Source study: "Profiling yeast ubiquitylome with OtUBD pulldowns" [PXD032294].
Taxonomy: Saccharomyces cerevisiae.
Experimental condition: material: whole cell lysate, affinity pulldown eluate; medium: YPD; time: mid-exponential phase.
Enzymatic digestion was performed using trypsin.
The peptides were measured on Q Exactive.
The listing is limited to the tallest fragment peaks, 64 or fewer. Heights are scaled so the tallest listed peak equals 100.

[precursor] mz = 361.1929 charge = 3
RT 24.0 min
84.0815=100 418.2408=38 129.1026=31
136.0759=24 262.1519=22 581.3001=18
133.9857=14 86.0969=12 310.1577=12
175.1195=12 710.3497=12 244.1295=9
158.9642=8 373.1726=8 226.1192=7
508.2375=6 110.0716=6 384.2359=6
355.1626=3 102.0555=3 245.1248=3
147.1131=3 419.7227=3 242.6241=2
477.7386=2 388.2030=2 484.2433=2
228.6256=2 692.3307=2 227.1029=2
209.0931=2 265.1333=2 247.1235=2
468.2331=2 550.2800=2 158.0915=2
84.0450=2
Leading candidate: KDKEYGVSR, probability 99%
Modified residues: none
Chemical formula: C46H76N14O16
Monoisotopic mass: 1080.5564 Da
Explained intensity: 71%
Cleavages seen: 6 of 8
Stretches of unproven order: K1-D2, G6-V7
Annotation: Imm-E-H2O 84.0450, Imm-K-NH3 84.0815, Imm-E 102.0555, Imm-Y 136.0759, y1-NH3 158.0915, y1 175.1195, b2-H2O 226.1192, b2-NH3 227.1029, b4-NH3(2+) 242.6241, b2 244.1295, y2-NH3 245.1248, y2 262.1519, DKE-H2O internal 355.1626, DKE internal 373.1726, y4 418.2408, y7(2+) 419.7227, y8-H2O(2+) 468.2331, b4-NH3 484.2433, y5 581.3001, y6-H2O 692.3307, y6 710.3497